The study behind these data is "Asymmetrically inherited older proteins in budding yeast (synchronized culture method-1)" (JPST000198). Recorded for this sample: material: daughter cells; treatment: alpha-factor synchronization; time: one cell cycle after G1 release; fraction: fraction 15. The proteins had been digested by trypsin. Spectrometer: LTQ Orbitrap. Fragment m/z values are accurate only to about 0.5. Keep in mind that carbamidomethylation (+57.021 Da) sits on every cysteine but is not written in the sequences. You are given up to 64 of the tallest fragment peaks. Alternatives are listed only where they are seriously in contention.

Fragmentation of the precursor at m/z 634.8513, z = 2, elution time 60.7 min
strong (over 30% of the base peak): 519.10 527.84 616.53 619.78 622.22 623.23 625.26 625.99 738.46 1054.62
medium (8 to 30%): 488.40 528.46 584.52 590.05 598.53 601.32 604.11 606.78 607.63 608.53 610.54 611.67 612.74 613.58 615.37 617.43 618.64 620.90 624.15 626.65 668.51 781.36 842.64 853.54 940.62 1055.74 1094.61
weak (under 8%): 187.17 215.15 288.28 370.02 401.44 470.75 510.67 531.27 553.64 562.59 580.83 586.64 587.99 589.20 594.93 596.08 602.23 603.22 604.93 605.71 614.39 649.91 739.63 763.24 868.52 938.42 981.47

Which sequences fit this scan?
TINSDHLSLIR (99%)

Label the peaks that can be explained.
- 288.28: y2
- 401.44: y3
- 488.40: y4
- 601.32: y5
- 738.46: y6
- 370.02: y6++
- 853.54: y7
- 940.62: y8
- 470.75: y8++
- 1054.62: y9
- 527.84: y9++
- 215.15: b2
- 531.27: b5
- 781.36: b7
- 868.52: b8
- 981.47: b9
- 1094.61: b10
- 187.17: a2
- 584.52: y10++ or y5-NH3
- 625.99: precursor-H2O++
- 602.23: y5 isotope
- 739.63: y6 isotope
- 1055.74: y9 isotope

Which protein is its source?
tRNA (guanosine(18)-2'-O)-methyltransferase (TRM3, Q07527), residues 489 to 499.

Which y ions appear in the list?
y2, y3, y4, y5, y6, y7, y8 and y9.